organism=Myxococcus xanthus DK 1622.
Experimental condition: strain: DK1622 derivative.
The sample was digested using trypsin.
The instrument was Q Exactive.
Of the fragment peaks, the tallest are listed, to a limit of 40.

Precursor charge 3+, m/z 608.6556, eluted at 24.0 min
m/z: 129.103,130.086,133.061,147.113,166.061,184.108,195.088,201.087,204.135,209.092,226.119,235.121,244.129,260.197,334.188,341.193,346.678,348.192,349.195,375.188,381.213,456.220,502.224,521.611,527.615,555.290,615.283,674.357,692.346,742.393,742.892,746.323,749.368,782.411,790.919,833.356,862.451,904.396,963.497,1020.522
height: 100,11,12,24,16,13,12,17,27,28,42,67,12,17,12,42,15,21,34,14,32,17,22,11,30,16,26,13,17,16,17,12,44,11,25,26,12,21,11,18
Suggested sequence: N[Deamidated]KPHVNIGTIGHVDHGK
Conf.: 95%
Mods: deamidation on N1; Chemical formula: C79H126N26O24; Theoretical neutral mass: 1822.9438 Da; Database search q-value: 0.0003; Precursor neutral mass: 1822.945 Da
Fragment assignments:
129.103	y1-H2O
235.121	int PH
749.368	y7
226.119	b2-H2O
341.193	y3
527.615	y15^3
204.135	y2
790.919	y15^2
147.113	y1
1020.522	y10
456.220	y4
742.892	b14^2 iso1
692.346	y6
742.393	b14^2
555.290	y5
346.678	y6^2
375.188	y7^2
862.451	y8
244.129	b2
195.088	int GH
334.188	int PHV
963.497	y9
782.411	y15-NH3^2
130.086	y1-NH3